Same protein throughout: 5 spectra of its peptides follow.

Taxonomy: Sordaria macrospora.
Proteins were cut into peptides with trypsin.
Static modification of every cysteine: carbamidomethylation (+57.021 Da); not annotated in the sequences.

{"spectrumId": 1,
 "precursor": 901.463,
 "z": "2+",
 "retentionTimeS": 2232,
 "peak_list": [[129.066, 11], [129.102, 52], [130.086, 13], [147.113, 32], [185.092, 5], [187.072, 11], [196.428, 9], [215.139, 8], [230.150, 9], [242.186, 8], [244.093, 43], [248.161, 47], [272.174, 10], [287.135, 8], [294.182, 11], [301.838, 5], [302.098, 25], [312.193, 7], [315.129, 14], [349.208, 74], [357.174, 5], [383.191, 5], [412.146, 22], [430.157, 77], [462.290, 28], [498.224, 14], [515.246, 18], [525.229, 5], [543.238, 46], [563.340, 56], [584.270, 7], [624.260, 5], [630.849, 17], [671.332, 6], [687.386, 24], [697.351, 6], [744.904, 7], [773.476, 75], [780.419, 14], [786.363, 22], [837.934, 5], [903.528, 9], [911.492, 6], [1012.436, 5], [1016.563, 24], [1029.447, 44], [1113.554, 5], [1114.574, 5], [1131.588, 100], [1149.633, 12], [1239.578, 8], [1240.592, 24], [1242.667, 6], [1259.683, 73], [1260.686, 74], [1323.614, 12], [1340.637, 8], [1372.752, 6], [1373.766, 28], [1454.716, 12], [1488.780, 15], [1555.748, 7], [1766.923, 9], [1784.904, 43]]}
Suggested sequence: GADADIKDNEPITLTTK
Reliability: 0.99
Also possible: none
Peaks accounted for: y1 at 147.11, y2 at 248.16, y3 at 349.21, y4 at 462.29, y5 at 563.34, y7 at 773.48, y9 at 1016.56, y10 at 1131.59, y11 at 1259.68, b2 at 129.07, b3 at 244.09, b4 at 315.13, b5 at 430.16, b6 at 543.24, b7 at 671.33, b8 at 786.36, b10 at 1029.45, b12 at 1239.58, b13 at 1340.64, y1-H2O at 129.10, y1-NH3 at 130.09, y2-H2O at 230.15, y11-NH3 at 1242.67, b5-H2O at 412.15, b6-H2O at 525.23, b13-NH3 at 1323.61, a4 at 287.14, a6 at 515.25, internal-AD at 187.07, internal-IT at 215.14, internal-IK at 242.19, internal-PIT-H2O at 294.18, internal-DAD at 302.10, internal-PIT at 312.19, y11 isotope at 1260.69

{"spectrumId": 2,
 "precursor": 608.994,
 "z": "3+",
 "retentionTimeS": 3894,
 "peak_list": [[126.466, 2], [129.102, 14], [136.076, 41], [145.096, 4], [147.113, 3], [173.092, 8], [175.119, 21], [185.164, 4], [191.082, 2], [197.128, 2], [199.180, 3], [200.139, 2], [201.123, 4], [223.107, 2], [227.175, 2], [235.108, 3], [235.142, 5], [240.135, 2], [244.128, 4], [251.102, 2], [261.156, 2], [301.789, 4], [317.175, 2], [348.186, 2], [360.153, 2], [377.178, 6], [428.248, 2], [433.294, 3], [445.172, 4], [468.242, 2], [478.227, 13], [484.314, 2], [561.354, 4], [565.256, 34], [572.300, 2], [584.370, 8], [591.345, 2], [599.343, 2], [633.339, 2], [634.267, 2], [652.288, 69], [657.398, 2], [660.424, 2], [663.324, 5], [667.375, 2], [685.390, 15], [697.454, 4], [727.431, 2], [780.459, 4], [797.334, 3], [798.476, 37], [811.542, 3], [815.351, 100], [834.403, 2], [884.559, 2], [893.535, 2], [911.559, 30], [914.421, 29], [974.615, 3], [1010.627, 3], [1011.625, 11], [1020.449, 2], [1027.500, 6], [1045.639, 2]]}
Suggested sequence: AKDLGSLLLVYSSTSDR
Reliability: 0.98
Also possible: none
Peaks accounted for: y1 at 175.12, y3 at 377.18, y4 at 478.23, y5 at 565.26, y6 at 652.29, y7 at 815.35, y8 at 914.42, y9 at 1027.50, b2 at 200.14, b4 at 428.25, b6 at 572.30, b7 at 685.39, b8 at 798.48, b9 at 911.56, b10 at 1010.63, y3-NH3 at 360.15, y6-H2O at 634.27, y7-H2O at 797.33, b5-NH3 at 468.24, b7-H2O at 667.38, b8-H2O at 780.46, b9-H2O at 893.54, internal-LL-CO at 199.18, internal-SL at 201.12, internal-YS-CO at 223.11, internal-LL at 227.18, internal-KD at 244.13, internal-YS at 251.10, imm(Y) at 136.08

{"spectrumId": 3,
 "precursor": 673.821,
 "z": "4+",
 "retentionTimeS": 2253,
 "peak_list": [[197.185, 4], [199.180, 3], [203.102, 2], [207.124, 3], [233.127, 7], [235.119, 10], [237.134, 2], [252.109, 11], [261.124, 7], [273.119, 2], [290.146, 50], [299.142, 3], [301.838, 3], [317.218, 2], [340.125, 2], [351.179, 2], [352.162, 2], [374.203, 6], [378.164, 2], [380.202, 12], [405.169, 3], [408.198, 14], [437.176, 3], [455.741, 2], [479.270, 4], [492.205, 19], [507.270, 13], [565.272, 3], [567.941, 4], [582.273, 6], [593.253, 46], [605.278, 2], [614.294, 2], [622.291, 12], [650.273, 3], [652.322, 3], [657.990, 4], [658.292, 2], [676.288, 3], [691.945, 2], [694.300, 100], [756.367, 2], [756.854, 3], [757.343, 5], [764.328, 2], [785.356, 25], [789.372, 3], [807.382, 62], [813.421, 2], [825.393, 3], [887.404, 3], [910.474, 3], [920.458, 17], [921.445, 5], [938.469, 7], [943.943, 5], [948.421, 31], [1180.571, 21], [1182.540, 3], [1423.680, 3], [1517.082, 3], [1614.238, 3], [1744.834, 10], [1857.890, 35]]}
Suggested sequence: GVNHVDYYPHSDKPYLLTTSDDR
Reliability: 0.99
Also possible: none
Peaks accounted for: y2 at 290.15, y3 at 405.17, y4 at 492.21, y5 at 593.25, y6 at 694.30, y7 at 807.38, y8 at 920.46, y10 at 1180.57, y12 at 1423.68, y15 at 1744.83, b4 at 408.20, b5 at 507.27, b6 at 622.29, b7 at 785.36, b8 at 948.42, b10 at 1182.54, b13^2 at 756.85, y2-NH3 at 273.12, y6-H2O at 676.29, y7-H2O at 789.37, y10-NH3^2 at 582.27, b6-NH3 at 605.28, a4 at 380.20, a5 at 479.27, internal-TT at 203.10, internal-PH-CO at 207.12, internal-YP-CO at 233.13, internal-PH at 235.12, internal-HV at 237.13, internal-NH at 252.11, internal-YP at 261.12, internal-HSD at 340.13, internal-VNH at 351.18, internal-HVD at 352.16, internal-VDY at 378.16, internal-PHSD at 437.18, internal-PHSDK at 565.27

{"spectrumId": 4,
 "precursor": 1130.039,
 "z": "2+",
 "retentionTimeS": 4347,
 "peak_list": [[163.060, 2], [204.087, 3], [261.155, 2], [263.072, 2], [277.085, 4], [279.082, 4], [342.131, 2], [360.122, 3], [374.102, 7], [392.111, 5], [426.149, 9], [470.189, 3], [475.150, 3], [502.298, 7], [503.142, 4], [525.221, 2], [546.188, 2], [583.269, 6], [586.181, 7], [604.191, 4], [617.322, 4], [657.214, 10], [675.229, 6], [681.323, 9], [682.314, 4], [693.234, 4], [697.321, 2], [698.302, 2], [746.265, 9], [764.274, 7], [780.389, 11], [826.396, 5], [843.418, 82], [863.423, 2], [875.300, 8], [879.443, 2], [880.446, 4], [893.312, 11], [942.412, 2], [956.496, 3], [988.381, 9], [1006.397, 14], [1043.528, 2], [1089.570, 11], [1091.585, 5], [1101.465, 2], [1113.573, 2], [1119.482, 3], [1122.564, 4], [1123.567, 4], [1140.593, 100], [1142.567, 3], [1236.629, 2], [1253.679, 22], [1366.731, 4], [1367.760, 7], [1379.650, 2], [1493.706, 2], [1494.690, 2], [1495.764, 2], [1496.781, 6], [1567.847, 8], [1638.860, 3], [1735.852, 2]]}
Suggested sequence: EDM(+15.99)ETAAELLPSIPEDQLNK
Reliability: 0.99
Also possible: none
Peaks accounted for: y2 at 261.16, y4 at 502.30, y5 at 617.32, y7 at 843.42, y8 at 956.50, y9 at 1043.53, y10 at 1140.59, y11 at 1253.68, y12 at 1366.73, b3 at 392.11, b6 at 693.23, b7 at 764.27, b8 at 893.31, b9 at 1006.40, b10 at 1119.48, y7-NH3 at 826.40, y10-H2O at 1122.56, y10-NH3 at 1123.57, y11-NH3 at 1236.63, b3-H2O at 374.10, b4-H2O at 503.14, b5-H2O at 604.19, b6-H2O at 675.23, b7-H2O at 746.27, b8-H2O at 875.30, b9-H2O at 988.38, b10-H2O at 1101.47, internal-M(+15.99)E at 277.09, internal-PEDQ at 470.19, internal-PEDQL at 583.27

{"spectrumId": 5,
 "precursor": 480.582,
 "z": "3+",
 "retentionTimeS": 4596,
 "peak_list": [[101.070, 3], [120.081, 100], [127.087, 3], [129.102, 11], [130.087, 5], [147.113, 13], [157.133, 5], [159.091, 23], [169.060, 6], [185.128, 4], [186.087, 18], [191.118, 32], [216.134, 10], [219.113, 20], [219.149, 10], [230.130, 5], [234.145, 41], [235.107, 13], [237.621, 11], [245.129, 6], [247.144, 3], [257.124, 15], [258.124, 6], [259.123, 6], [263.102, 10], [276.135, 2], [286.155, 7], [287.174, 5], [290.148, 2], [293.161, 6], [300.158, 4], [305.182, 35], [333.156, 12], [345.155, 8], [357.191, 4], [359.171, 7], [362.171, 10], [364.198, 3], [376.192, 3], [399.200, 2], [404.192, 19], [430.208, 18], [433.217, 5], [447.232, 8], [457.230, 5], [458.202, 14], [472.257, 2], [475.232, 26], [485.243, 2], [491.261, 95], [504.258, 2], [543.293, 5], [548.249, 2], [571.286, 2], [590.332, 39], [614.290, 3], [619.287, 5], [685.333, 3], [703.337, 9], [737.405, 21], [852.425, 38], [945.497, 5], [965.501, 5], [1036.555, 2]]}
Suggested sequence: AFGQALDFVWASK
Reliability: 0.99
Also possible: none
Peaks accounted for: y1 at 147.11, y2 at 234.15, y3 at 305.18, y4 at 491.26, y5 at 590.33, y6 at 737.41, y7 at 852.43, y8 at 965.50, y9 at 1036.56, b2 at 219.11, b3 at 276.14, b4 at 404.19, b5 at 475.23, b7 at 703.34, y1-H2O at 129.10, y1-NH3 at 130.09, y2-H2O at 216.13, y3-H2O at 287.17, y4-NH3^2 at 237.62, b3-H2O at 258.12, b5-NH3 at 458.20, b6-NH3 at 571.29, b7-H2O at 685.33, a2 at 191.12, a5 at 447.23, internal-AL-CO at 157.13, internal-AL at 185.13, internal-GQ at 186.09, internal-FV-CO at 219.15, internal-DF-CO at 235.11, internal-FV at 247.14, internal-GQA at 257.12, internal-DF at 263.10, internal-VW at 286.16, internal-ALD at 300.16, internal-FGQ at 333.16, internal-WAS at 345.16, internal-VWA at 357.19, internal-DFV at 362.17, internal-FVWA at 504.26, internal-DFVW at 548.25, imm(Q) at 101.07, imm(F) at 120.08, imm(W) at 159.09

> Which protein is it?
Coatomer subunit beta' (SMACR_03013, A0A8S8ZFS9).

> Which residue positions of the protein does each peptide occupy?
GVNHVDYYPHSDKPYLLTTSDDR (186-208), GADADIKDNEPITLTTK (328-344), AFGQALDFVWASK (385-397), EDMETAAELLPSIPEDQLNK (603-622), AKDLGSLLLVYSSTSDR (695-711).

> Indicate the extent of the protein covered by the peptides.
Coverage = 90/855 residues = 11%.